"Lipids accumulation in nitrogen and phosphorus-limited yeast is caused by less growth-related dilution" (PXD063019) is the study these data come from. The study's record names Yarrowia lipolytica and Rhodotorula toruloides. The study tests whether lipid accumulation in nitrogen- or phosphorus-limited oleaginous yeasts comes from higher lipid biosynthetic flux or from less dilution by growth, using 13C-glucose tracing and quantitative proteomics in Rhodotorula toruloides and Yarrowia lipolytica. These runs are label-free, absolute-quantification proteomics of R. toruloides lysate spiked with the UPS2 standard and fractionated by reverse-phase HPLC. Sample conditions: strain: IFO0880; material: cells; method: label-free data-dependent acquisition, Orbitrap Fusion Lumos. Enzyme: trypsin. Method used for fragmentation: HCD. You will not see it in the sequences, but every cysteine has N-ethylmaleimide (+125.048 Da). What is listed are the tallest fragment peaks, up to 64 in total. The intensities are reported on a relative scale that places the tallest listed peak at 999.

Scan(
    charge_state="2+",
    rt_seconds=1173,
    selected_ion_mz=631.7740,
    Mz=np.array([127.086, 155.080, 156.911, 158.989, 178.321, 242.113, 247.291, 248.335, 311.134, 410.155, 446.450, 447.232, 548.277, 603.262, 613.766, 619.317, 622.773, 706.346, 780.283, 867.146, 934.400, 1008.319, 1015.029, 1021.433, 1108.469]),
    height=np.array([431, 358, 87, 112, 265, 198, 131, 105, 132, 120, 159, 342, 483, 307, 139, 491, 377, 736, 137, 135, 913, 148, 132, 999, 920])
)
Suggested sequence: GPSSCSATGTNR [0.99]
Formula: C48H79N17O21S; Calculated mass: 1261.5357 Da; Intensity explained: 80%; Bonds covered: 8 of 11; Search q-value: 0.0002; Protein: Protease 1 (P15636); Protein's organism: Achromobacter lyticus
Explained peaks: 127.086 [a2] | 155.080 [b2] | 242.113 [b3] | 311.134 [b4-H2O] | 447.232 [y4] | 548.277 [y5] | 603.262 [y11²⁺] | 619.317 [y6] | 622.773 [prec-H2O²⁺] | 706.346 [y7] | 934.400 [y8] | 1021.433 [y9] | 1108.469 [y10]